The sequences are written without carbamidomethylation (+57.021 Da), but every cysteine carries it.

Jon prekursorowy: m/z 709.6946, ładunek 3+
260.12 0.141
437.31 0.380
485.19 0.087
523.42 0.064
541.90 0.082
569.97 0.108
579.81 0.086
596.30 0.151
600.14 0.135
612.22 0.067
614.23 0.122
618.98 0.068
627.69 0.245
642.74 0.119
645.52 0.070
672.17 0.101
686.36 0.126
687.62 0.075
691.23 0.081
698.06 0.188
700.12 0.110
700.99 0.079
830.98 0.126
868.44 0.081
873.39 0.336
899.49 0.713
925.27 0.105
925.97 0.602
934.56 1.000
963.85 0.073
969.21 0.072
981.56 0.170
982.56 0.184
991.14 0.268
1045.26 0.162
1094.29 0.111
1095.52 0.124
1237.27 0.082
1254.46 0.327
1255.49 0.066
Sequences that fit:
  NSKHEELMLGDPCLKDLK (confidence 99%)
Calculated monoisotopic mass: 2126.0500 Da | Error: +5.6 ppm | Explained intensity: 65% | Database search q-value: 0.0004 | Taxon: Homo sapiens | Measured neutral mass: 2126.062 Da
Annotation:
260.12 0.141 y2
437.31 0.380 y7^2
485.19 0.087 y4-H2O or b8^2
523.42 0.064 y9^2
541.90 0.082 b9^2
569.97 0.108 unassigned
579.81 0.086 y10^2
596.30 0.151 b5
600.14 0.135 y15^3
612.22 0.067 unassigned
614.23 0.122 unassigned
618.98 0.068 b11-H2O^2
627.69 0.245 b11^2
642.74 0.119 y16^3
645.52 0.070 y11^2
672.17 0.101 unassigned
686.36 0.126 unassigned
687.62 0.075 unassigned
691.23 0.081 unassigned
698.06 0.188 unassigned
700.12 0.110 unassigned
700.99 0.079 unassigned
830.98 0.126 y14^2
868.44 0.081 unassigned
873.39 0.336 y7
899.49 0.713 y15^2
925.27 0.105 b16-H2O^2
925.97 0.602 unassigned
934.56 1.000 b16^2
963.85 0.073 y16^2
969.21 0.072 b8
981.56 0.170 unassigned
982.56 0.184 unassigned
991.14 0.268 b17^2
1045.26 0.162 unassigned
1094.29 0.111 unassigned
1095.52 0.124 unassigned
1237.27 0.082 unassigned
1254.46 0.327 b11
1255.49 0.066 b11 isotope

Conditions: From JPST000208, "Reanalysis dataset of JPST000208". Sample species: Homo sapiens. Recorded for this sample: material: cultured cells; health: colorectal cancer; mixed cell lines: SW480 (non-metastatic) and SW620 (metastatic). Enzymatic digestion was performed using trypsin. Spectra were acquired on LTQ Orbitrap Velos. The fragment scans are low resolution (about ±0.5 m/z).